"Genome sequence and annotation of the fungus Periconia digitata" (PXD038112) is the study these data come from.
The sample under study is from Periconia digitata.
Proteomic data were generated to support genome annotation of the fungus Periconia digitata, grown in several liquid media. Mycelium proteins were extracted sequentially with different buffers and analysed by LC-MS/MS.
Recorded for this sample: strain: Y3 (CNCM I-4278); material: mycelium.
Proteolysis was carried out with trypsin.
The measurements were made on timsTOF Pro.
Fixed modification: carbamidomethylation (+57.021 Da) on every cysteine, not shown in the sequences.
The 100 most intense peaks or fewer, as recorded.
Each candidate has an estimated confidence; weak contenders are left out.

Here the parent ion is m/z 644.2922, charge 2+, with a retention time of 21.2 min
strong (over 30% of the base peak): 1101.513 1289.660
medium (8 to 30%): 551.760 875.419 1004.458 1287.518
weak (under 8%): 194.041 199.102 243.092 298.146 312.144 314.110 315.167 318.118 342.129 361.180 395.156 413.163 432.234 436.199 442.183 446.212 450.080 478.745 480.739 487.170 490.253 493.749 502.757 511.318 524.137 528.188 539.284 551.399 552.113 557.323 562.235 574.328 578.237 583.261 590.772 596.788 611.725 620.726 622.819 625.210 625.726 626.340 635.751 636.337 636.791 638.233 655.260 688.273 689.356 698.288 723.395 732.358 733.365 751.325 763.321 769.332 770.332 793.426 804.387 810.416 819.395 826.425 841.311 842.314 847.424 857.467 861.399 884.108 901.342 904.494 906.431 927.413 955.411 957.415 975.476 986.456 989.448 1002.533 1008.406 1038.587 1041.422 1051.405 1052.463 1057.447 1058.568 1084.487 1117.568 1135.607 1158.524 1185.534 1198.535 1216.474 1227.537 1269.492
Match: ADPEGEDQIWK - 0.90
Modifications: none | Chemical formula: C56H82N14O21 | Calculated mass: 1286.5779 Da | Matched intensity: 49% | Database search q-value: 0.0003 | Taxon: Periconia digitata | Neutral mass: 1286.570 Da
What each peak is: DPE internal 342.13, b4-H2O 395.16, b4 413.16, y4 574.33, y5 689.36, y7 875.42, b9 955.41, y8-H2O 986.46, y8 1004.46, y9-NH3 1084.49, y9 1101.51, y10-H2O 1198.54